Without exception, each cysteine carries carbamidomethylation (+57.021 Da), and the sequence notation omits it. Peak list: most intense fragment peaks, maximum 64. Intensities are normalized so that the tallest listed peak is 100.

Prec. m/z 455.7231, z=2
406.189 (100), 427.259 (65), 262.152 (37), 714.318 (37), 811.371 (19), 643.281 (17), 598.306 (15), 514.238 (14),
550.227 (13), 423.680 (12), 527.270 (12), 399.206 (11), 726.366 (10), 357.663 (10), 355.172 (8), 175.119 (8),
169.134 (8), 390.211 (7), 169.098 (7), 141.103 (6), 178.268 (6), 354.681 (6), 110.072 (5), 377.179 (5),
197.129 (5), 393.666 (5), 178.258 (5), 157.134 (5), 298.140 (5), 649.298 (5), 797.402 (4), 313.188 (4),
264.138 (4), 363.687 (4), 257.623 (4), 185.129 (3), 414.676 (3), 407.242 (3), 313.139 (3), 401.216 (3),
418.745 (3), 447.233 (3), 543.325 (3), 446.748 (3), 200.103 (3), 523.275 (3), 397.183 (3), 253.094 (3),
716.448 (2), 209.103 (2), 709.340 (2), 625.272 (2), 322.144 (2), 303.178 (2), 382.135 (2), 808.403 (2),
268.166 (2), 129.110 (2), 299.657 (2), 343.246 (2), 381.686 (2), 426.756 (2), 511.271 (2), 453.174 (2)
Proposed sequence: VPAEHDSR, almost certain
Modifications: none; Elemental formula: C37H59N13O14; Share of listed intensity explained: 58%; Bond coverage: 7 of 7; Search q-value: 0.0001; Protein match: Glutathione synthetase (gshB, Q2KDE2); Species: Rhizobium etli; Measured neutral mass: 909.432 Da; Order not shown by the fragments: none
Labelled peaks: y1+ = 175.119; y2+ = 262.152; y3+ = 377.179; y4+ = 514.238; y4++ = 257.623; y5+ = 643.281; y5++ = 322.144; y6+ = 714.318; y6++ = 357.663; y7+ = 811.371; y7++ = 406.189; b2+ = 197.129; b3+ = 268.166; b6+ = 649.298; y5-H2O+ = 625.272; y5-H2O++ = 313.139; y7-H2O++ = 397.183; a2+ = 169.134; internal PA-CO = 141.103; internal PA = 169.098; internal HD = 253.094; internal PAE = 298.140; internal EHD = 382.135; internal AEHD = 453.174; internal PAEHD = 550.227; imm H = 110.072

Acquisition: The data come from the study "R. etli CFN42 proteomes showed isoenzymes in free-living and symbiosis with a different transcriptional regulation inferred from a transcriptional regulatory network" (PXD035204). organism=Rhizobium etli CFN 42. Sample conditions: strain: CFN42; material: free-living cells; setting: free-living culture; time: 6 h growth; medium: minimal medium with ammonium chloride and succinate. The digesting enzyme was trypsin. MS instrument: LTQ | fragmentation: HCD.